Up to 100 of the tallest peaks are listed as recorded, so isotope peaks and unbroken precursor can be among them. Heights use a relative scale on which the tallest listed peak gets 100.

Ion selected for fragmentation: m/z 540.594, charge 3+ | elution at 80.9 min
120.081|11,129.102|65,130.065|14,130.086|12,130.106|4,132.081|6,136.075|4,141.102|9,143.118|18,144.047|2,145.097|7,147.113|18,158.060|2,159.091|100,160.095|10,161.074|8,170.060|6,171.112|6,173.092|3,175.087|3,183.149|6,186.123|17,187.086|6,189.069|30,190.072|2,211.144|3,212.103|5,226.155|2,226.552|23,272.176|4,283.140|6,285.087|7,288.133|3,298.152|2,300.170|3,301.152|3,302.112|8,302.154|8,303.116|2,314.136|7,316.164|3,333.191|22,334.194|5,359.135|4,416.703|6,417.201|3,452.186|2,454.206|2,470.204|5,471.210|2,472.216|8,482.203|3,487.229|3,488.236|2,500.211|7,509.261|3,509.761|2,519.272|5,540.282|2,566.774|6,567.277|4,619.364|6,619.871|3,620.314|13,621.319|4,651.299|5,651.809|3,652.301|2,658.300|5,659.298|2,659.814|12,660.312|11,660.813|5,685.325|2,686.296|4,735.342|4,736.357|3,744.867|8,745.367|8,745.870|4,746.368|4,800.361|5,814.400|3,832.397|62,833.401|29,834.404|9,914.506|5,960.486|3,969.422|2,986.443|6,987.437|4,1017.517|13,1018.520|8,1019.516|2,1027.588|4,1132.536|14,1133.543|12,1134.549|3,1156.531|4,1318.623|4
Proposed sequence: MGLWDGKPDTWWK [0.99]
PTMs: none | Theoretical neutral mass: 1618.7602 Da | Matched intensity: 76% | Protein match: ABC-type dipeptide transport system, periplasmic component (Ferpe_2007, H9UEW1) | Observed mass: 1618.760 Da | Residues whose order the peaks leave open: none
Interpreted peaks: 147.113 y1; 333.191 y2; 519.272 y3; 620.314 y4; 735.342 y5; 832.397 y6; 416.703 y6^2; 960.486 y7; 1017.517 y8; 509.261 y8^2; 1132.536 y9; 566.774 y9^2; 1318.623 y10; 659.814 y10^2; 744.867 y12^2; 189.069 b2; 302.154 b3; 129.102 y1-18; 130.086 y1-17; 316.164 y2-17; 651.299 y10-17^2; 736.357 y12-17^2; 161.074 a2; 143.118 internal GL-28; 171.112 internal GL; 186.123 internal GK; 226.155 internal KP; 272.176 internal LW-28; 288.133 internal TW; 300.170 internal LW; 301.152 internal DGK; 302.112 internal WD; 314.136 internal PDT; 359.135 internal WDG; 472.216 internal GLWD; 487.229 internal WDGK; 500.211 internal PDTW; 686.296 internal PDTWW; 159.091 imm(W); 130.106 y1-18 isotope; 160.095 imm(W) isotope; 190.072 b2 isotope; 303.116 internal WD isotope; 334.194 y2 isotope; 417.201 y6^2 isotope; 509.761 y8^2 isotope; 567.277 y9^2 isotope; 621.319 y4 isotope; 660.312 y10^2 isotope; 660.813 y10^2 2nd isotope; 745.367 y12^2 isotope; 745.870 y12^2 2nd isotope; 746.368 y12^2 3rd isotope; 833.401 y6 isotope; 834.404 y6 2nd isotope; 1018.520 y8 isotope; 1019.516 y8 2nd isotope; 1133.543 y9 isotope; 1134.549 y9 2nd isotope

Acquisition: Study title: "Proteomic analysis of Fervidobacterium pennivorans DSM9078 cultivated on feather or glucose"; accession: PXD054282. Taxonomy: Fervidobacterium pennivorans DSM 9078. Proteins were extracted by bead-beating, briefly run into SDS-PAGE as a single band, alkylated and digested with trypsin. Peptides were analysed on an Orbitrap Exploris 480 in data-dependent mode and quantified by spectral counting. Sample conditions: strain: DSM 9078; genome: CP003260. Protease used: trypsin. The mass spectrometer used for acquisition was Orbitrap Exploris 480.